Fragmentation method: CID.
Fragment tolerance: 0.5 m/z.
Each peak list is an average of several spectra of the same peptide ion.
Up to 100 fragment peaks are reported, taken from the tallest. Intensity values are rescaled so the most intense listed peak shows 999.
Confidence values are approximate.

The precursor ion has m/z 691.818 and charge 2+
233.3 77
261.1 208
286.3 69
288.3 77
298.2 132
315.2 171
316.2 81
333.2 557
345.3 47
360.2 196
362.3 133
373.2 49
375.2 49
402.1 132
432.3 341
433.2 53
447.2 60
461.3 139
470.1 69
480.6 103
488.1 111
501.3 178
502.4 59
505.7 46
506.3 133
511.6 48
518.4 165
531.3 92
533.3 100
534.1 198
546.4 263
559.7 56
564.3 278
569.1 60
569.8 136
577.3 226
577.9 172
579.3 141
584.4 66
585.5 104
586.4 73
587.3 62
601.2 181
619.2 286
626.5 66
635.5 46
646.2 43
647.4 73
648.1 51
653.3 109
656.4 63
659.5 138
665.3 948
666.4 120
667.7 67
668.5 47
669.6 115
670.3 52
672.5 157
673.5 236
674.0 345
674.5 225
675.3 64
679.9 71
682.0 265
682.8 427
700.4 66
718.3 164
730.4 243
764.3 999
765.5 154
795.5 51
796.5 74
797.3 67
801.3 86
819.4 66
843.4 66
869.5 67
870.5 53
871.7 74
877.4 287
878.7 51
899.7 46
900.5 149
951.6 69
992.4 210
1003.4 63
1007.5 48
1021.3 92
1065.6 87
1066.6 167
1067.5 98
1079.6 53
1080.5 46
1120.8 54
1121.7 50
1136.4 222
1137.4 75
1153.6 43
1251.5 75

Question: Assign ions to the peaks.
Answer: 333.2 (y6^2) | 461.3 (y4) | 488.1 (b5-H2O) | 564.3 (y5) | 601.2 (b6-H2O) | 619.2 (b6) | 665.3 (y6) | 666.4 (y6 M+1) | 682.8 (precursor-H2O^2) | 718.3 (b7) | 764.3 (y7) | 801.3 (b8-H2O) | 819.4 (b8) | 877.4 (y8) | 992.4 (y9) | 1003.4 (b10-H2O) | 1021.3 (b10) | 1079.6 (y10) | 1136.4 (y11) | 1137.4 (y11 M+1) | 1251.5 (y12)

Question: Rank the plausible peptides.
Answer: MDGSDIVTCVNTK - secure

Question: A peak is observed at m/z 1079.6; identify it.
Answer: The peak at m/z 1079.6 belongs to y10, i.e. the last 10 residues (SDIVTCVNTK), charge 1+.

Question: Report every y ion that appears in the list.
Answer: y4, y5, y6, y7, y8, y9, y10, y11 and y12.